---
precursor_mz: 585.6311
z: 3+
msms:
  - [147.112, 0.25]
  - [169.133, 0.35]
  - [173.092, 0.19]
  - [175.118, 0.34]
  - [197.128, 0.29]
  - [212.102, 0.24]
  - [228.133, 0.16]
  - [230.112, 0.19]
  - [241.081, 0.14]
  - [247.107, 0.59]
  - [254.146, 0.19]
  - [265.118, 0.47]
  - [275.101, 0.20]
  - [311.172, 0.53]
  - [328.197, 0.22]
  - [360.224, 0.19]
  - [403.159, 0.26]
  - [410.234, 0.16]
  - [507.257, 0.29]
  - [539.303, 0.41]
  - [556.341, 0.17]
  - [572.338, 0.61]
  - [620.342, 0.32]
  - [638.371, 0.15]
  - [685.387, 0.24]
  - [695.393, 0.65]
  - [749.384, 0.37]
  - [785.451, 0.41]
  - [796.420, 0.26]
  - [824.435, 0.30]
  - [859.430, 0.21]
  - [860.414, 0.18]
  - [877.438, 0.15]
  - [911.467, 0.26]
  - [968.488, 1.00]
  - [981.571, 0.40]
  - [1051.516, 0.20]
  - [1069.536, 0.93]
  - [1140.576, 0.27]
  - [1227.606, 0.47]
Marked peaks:
175.118	y(1) +R
539.303	y(4) +NLH
638.371	y(5) +V
695.393	y(6) +G
824.435	y(7) +E
911.467	y(8) +S
968.488	y(9) +G
1069.536	y(10) +T
1140.576	y(11) +A
1227.606	y(12) +S
228.133	b(3) +GGL
311.172	y(5)-NH3 2+
1051.516	y(10)-H2O
173.092	int. AT
212.102	int. GAT-H2O
230.112	int. GAT
Match: GGLGATASATGSEGVNLHR, 99%
Molecular formula: C71H119N25O27; Calculated monoisotopic mass: 1753.8707 Da; Precursor mass error: +0.4 ppm; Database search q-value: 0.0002; Protein match: Protein AHNAK2 (AHNAK2, Q8IVF2); Species: Homo sapiens; Order not fixed by the main ion series: G1-L3, G4-A7, N16-H18

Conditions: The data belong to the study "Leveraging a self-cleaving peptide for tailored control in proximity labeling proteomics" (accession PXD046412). Organism of origin: Homo sapiens. The sample: material: cells; extract: streptavidin pull-down of biotinylated proteins. The protein sample was treated with trypsin for digestion. Acquisition instrument: Q Exactive HF. Multiply charged fragments may be listed at their singly charged m/z, since the data were charge-deconvoluted.